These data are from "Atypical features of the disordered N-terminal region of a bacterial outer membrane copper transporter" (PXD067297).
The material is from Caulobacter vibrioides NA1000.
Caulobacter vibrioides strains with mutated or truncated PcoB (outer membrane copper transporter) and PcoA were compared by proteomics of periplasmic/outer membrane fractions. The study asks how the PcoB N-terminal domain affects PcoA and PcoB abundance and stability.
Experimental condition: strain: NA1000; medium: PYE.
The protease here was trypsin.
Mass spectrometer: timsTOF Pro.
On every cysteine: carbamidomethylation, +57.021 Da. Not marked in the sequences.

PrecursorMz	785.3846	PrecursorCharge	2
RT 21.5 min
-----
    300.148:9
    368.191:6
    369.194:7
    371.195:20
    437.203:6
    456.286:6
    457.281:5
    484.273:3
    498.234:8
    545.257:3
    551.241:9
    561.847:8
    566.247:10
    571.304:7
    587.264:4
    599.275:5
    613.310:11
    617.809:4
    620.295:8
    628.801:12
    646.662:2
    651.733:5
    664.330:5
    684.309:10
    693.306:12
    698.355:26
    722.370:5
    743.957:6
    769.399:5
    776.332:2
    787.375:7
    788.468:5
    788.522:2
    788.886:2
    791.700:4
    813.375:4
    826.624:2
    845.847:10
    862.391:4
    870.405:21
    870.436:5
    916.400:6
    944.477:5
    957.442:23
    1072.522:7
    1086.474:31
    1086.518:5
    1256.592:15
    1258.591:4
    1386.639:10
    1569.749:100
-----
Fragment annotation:
mz,ion
369.194,y3
498.234,y4
698.355,y6
813.375,y7
870.405,y8
957.442,y9
1086.474,y10
1256.592,y12
628.801,y12++
693.306,y13++
371.195,b4
484.273,b5
613.310,b6
1072.522,b11
1258.591,b13
620.295,y12-NH3++
684.309,y13-H2O++
1569.749,precursor
Ranking:
  AIEGIESGDVTEGHR (probable)
Error: +7.4 ppm | Backbone bonds with an ion: 11 of 14 | Taxon: Caulobacter vibrioides | Order not fixed by the main ion series: A1-I2, V10-T11, H14-R15